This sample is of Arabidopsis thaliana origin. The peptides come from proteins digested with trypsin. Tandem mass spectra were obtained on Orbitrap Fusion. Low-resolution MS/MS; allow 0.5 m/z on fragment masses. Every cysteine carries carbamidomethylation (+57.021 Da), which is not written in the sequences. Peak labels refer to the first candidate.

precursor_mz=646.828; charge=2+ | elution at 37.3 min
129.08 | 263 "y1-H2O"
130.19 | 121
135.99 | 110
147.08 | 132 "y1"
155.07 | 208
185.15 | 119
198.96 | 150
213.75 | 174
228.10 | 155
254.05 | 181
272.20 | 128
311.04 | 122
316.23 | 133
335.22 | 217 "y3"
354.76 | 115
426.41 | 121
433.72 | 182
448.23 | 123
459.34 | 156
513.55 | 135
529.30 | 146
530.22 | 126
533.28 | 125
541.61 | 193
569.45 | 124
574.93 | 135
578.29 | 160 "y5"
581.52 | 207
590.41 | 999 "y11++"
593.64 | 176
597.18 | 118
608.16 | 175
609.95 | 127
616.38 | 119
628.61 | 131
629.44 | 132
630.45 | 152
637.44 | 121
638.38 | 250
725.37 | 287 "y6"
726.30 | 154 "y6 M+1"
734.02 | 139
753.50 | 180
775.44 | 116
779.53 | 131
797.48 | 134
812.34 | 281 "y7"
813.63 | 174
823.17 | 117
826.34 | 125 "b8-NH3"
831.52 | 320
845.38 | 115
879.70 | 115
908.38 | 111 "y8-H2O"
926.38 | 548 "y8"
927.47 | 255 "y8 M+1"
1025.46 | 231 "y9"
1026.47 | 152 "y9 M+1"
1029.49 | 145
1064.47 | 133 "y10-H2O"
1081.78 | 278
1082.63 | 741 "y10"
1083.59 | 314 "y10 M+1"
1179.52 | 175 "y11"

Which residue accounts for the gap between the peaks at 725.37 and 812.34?
The difference is 86.97, which corresponds to serine (S), residue mass 87.03.

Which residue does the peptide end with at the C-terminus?
Lysine (K).

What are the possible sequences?
LPGVNSFQDTSK
Confidence: near certain

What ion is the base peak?
It is y11++ at m/z 590.41: the last 11 residues (PGVNSFQDTSK), charge 2+.

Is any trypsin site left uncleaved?
No missed sites.

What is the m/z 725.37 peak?
The signal at m/z 725.37 corresponds to y6, namely the last 6 residues (FQDTSK), charge 1+.